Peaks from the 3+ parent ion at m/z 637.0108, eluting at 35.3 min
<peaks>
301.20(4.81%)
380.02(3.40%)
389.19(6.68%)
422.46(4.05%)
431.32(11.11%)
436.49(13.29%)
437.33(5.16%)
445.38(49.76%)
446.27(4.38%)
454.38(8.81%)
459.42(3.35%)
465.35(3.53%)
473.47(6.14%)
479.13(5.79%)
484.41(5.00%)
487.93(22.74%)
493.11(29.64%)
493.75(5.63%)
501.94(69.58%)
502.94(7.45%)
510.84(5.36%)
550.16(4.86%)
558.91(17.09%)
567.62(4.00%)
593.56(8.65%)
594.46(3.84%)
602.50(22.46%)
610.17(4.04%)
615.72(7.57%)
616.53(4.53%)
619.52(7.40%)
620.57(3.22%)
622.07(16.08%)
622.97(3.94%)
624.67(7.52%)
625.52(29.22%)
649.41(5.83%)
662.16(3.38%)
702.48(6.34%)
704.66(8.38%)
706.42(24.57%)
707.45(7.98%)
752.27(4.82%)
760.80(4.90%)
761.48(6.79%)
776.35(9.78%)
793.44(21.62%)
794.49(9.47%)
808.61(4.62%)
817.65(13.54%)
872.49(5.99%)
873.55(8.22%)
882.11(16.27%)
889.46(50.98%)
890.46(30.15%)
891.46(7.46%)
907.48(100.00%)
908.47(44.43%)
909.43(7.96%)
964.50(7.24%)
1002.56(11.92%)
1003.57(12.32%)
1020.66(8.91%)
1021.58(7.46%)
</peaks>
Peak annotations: 389.19 -> y3 +LEK, 649.41 -> y5 +FI, 706.42 -> y6 +G, 793.44 -> y7 +S, 907.48 -> y8 +N, 454.38 -> y8++, 1020.66 -> y9 +I, 510.84 -> y9++, 301.20 -> b2 +(cam)-DK, 776.35 -> b6, 889.46 -> b7 +L, 445.38 -> b7++, 1002.56 -> b8 +I, 501.94 -> b8++, 558.91 -> b9++ +N, 602.50 -> b10++ +S, 704.66 -> b12++ +GF, 817.65 -> b14++ +IL, 882.11 -> b15++ +E, 484.41 -> y4-H2O, 1003.57 -> y9-NH3, 707.45 -> y6 M+1, 794.49 -> y7 M+1, 890.46 -> b7 M+1, 908.47 -> y8 M+1
Call: (cam)-DKM(ox)LTNLINSGFILEK (confidence 40%); or DK(cam)M(ox)LTNLINSGFILEK (confidence 20%); or D(cam)KM(ox)LTNLINSGFILEK (confidence 10%); or none of these (confidence 30%)
The fragments leave the site open.
Measured neutral mass: 1908.011 Da

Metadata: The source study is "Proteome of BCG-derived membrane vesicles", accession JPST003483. Taxonomy: Mycobacterium tuberculosis variant bovis BCG. Sample details: strain: BCG; material: membrane vesicles; extract: SDS-PAGE in-gel tryptic digest. Protease: trypsin. The instrument used was LTQ Orbitrap Velos Pro. Low-resolution MS/MS; allow 0.5 m/z on fragment masses.